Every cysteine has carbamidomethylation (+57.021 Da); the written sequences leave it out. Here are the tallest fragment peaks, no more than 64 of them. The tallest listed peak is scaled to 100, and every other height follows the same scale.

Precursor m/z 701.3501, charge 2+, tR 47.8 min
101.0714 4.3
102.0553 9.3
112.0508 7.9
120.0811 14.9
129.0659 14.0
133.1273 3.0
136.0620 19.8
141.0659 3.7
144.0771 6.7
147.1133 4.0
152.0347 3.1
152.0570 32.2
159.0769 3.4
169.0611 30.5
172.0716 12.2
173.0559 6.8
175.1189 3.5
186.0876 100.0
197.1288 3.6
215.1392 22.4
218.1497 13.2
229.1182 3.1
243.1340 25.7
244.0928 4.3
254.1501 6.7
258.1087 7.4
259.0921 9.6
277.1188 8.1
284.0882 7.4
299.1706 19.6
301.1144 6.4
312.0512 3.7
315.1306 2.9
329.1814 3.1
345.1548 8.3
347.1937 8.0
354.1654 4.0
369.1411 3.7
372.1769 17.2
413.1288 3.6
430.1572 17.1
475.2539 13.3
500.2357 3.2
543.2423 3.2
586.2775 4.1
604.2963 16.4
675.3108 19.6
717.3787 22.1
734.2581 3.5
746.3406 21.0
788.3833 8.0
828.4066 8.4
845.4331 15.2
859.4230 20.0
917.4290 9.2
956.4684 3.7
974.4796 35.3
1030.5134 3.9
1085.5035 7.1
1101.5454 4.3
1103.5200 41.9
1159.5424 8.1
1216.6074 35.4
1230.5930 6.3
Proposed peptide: GQLEEQLEQEAK (secure, 99%)
Mods: none
Molecular formula: C58H96N16O24
Calculated mass: 1400.6783 Da
Neutral mass: 1400.686 Da
Fragment assignments: y1 = 147.11; y2 = 218.15; y3 = 347.19; y4 = 475.25; y5 = 604.30; y6 = 717.38; y7 = 845.43; y8 = 974.48; y9 = 1103.52; y10 = 1216.61; b2 = 186.09; b3 = 299.17; y3-H2O = 329.18; y5-H2O = 586.28; y7-NH3 = 828.41; y8-H2O = 956.47; y9-H2O = 1085.50; b2-NH3 = 169.06; internal LE-CO = 215.14; internal LE = 243.13; internal EQ = 258.11; internal EE = 259.09; internal LEE-H2O = 354.17; internal LEE = 372.18; internal QLEE = 500.24; immonium Q = 101.07; immonium E = 102.06

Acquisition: The sample material stems from Homo sapiens. The sample: strain: HCA2-hTert; material: primary fibroblasts; genotype: wild type; treatment: heavy SILAC labeling (13C6 Arg, 13C6 Lys); time: 4 days of labeling; medium: SILAC MEM with 15% dialyzed FBS; setting: confluent quiescent culture; fraction: 1. The fragments were produced by HCD.